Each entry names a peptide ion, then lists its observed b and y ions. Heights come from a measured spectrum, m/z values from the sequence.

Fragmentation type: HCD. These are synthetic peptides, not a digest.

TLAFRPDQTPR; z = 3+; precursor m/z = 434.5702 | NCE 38
	175.119  20 [y1]
	215.139  17 [b2]
	272.172  14 [y2]
	357.182  7 [y6++]
	373.219  4 [y3]
	435.233  9 [y7++]
	501.278  45 [y4]
	508.767  19 [y8++]
	544.286  100 [y9++]
	600.828  13 [y10++]
	616.305  8 [y5]
	713.358  61 [y6]
	929.484  1 [b8]

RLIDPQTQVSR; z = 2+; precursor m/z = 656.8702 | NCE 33
	175.119  7 [y1]
	270.192  1 [b2]
	362.211  1 [b6++]
	383.277  2 [b3]
	412.735  2 [b7++]
	498.303  85 [b4]
	723.415  3 [b6]
	815.437  100 [y7]
	824.462  2 [b7]
	930.464  3 [y8]
	952.521  4 [b8]
	1043.548  2 [y9]
	1051.589  2 [b9]
	1138.621  2 [b10]
	1156.632  4 [y10]

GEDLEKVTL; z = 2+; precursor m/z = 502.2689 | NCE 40
	132.102  44 [y1]
	187.071  100 [b2]
	233.150  44 [y2]
	302.098  73 [b3]
	332.218  3 [y3]
	415.182  6 [b4]
	460.313  22 [y4]
	544.225  9 [b5]
	589.356  17 [y5]
	672.320  3 [b6]
	771.388  16 [b7]
	817.467  3 [y7]
	872.436  3 [b8]